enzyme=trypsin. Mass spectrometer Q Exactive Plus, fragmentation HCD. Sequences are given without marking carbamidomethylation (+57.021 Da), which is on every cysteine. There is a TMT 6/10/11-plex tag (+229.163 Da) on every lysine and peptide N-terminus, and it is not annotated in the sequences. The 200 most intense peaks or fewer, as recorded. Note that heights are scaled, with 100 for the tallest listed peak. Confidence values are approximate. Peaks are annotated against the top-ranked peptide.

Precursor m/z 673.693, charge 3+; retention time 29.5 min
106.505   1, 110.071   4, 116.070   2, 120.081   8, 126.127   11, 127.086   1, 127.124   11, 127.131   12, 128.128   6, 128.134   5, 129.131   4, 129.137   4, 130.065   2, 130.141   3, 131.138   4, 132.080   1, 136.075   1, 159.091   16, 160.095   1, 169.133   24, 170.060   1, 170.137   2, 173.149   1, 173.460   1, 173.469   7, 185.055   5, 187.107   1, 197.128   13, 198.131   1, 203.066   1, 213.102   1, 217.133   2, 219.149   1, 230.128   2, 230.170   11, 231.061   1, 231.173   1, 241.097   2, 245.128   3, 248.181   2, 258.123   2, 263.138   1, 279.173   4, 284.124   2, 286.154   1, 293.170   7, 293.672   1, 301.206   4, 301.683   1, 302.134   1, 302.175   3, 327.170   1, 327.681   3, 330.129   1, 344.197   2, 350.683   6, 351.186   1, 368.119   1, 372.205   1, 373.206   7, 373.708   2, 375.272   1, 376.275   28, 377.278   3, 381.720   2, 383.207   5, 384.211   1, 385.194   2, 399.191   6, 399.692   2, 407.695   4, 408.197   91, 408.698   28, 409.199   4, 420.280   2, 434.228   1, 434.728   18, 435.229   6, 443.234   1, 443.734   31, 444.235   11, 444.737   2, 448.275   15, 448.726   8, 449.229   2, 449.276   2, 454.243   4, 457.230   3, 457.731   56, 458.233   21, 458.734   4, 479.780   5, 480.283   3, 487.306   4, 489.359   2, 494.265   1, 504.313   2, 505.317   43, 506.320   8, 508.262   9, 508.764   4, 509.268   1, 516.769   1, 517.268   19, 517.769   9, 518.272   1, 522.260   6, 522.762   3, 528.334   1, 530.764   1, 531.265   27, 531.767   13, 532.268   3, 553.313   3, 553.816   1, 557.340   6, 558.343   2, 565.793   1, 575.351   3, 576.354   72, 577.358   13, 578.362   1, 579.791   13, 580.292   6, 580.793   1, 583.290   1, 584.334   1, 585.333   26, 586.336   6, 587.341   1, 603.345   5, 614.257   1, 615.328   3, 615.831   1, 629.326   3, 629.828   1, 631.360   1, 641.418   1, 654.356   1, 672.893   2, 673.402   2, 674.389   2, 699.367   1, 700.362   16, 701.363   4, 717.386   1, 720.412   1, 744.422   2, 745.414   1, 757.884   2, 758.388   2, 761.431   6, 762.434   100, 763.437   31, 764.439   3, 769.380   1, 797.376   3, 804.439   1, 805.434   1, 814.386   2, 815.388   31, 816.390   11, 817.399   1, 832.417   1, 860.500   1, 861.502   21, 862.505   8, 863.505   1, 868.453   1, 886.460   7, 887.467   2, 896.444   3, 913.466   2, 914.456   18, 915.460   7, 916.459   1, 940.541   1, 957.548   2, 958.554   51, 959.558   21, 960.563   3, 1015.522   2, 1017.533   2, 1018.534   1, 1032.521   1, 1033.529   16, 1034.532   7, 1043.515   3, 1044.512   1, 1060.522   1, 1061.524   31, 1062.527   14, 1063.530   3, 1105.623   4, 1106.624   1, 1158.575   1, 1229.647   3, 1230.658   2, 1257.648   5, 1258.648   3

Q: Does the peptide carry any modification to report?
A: Yes, this peptide has deamidation on N4.

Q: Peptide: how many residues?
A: It has 13 residues.

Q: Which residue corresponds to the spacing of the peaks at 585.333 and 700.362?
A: The two peaks differ by 115.029; this matches asparagine (N) with deamidation, residue mass 115.027.

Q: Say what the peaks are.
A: 376.275 -> y1+, 505.317 -> y2+, 576.354 -> y3+, 762.434 -> y4+, 381.720 -> y4++, 861.502 -> y5+, 958.554 -> y6+, 479.780 -> y6++, 1105.623 -> y7+, 553.313 -> y7++, 301.206 -> b1+, 448.275 -> b2+, 585.333 -> b3+, 293.170 -> b3++, 700.362 -> b4+, 350.683 -> b4++, 815.388 -> b5+, 408.197 -> b5++, 914.456 -> b6+, 457.731 -> b6++, 1061.524 -> b7+, 531.265 -> b7++, 1158.575 -> b8+, 579.791 -> b8++, 1257.648 -> b9+, 629.326 -> b9++, 757.884 -> b11++, 487.306 -> y2-H2O+, 558.343 -> y3-H2O+, 744.422 -> y4-H2O+, 373.206 -> y4-NH3++, 940.541 -> y6-H2O+, 797.376 -> b5-H2O+, 399.191 -> b5-H2O++, 896.444 -> b6-H2O+, 448.726 -> b6-H2O++, 1043.515 -> b7-H2O+, 522.260 -> b7-H2O++, 420.280 -> a2+, 557.340 -> a3+, 886.460 -> a6+, 1033.529 -> a7+, 1229.647 -> a9+, 169.133 -> internal-PV-CO, 197.128 -> internal-PV, 203.066 -> internal-N[+0.9840]D-CO, 217.133 -> internal-FP-CO, 230.128 -> internal-WA-CO, 231.061 -> internal-N[+0.9840]D, 245.128 -> internal-FP, 258.123 -> internal-WA, 286.154 -> internal-VW, 330.129 -> internal-N[+0.9840]DV, 344.197 -> internal-VFP, 368.119 -> internal-HN[+0.9840]D, 383.207 -> internal-PVW, 454.243 -> internal-PVWA, 583.290 -> internal-PVWAE, 110.071 -> Imm-H, 120.081 -> Imm-F, 159.091 -> Imm-W, 230.170 -> tag ion, 126.127 -> tag reporter, 127.124 -> tag reporter, 127.131 -> tag reporter, 128.128 -> tag reporter, 128.134 -> tag reporter, 129.131 -> tag reporter, 129.137 -> tag reporter, 130.141 -> tag reporter, 131.138 -> tag reporter, 160.095 -> Imm-W isotope, 170.137 -> internal-PV-CO isotope, 198.131 -> internal-PV isotope, 231.173 -> tag ion isotope, 293.672 -> b3++ isotope, 351.186 -> b4++ isotope, 373.708 -> y4-NH3++ isotope, 377.278 -> y1+ isotope, 384.211 -> internal-PVW isotope, 399.692 -> b5-H2O++ isotope, 408.698 -> b5++ isotope, 409.199 -> b5++ 2nd isotope, 449.229 -> b6-H2O++ isotope, 449.276 -> b2+ isotope, 458.233 -> b6++ isotope, 458.734 -> b6++ 2nd isotope, 480.283 -> y6++ isotope, 506.320 -> y2+ isotope, 522.762 -> b7-H2O++ isotope, 531.767 -> b7++ isotope, 532.268 -> b7++ 2nd isotope, 553.816 -> y7++ isotope, 577.358 -> y3+ isotope, 578.362 -> y3+ 2nd isotope, 580.292 -> b8++ isotope, 580.793 -> b8++ 2nd isotope, 586.336 -> b3+ isotope, 587.341 -> b3+ 2nd isotope, 629.828 -> b9++ isotope, 701.363 -> b4+ isotope, 758.388 -> b11++ isotope, 763.437 -> y4+ isotope, 764.439 -> y4+ 2nd isotope, 816.390 -> b5+ isotope, 817.399 -> b5+ 2nd isotope, 862.505 -> y5+ isotope, 863.505 -> y5+ 2nd isotope, 887.467 -> a6+ isotope, 915.460 -> b6+ isotope, 916.459 -> b6+ 2nd isotope, 959.558 -> y6+ isotope, 960.563 -> y6+ 2nd isotope, 1034.532 -> a7+ isotope, 1044.512 -> b7-H2O+ isotope, 1062.527 -> b7+ isotope, 1063.530 -> b7+ 2nd isotope, 1106.624 -> y7+ isotope, 1230.658 -> a9+ isotope, 1258.648 -> b9+ isotope

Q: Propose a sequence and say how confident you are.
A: AFHN[+0.9840]DVFPVWAEK
Estimated confidence: 99%

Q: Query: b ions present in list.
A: b1, b2, b3, b4, b5, b6, b7, b8, b9 and b11.

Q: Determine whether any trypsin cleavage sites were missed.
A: No site was missed.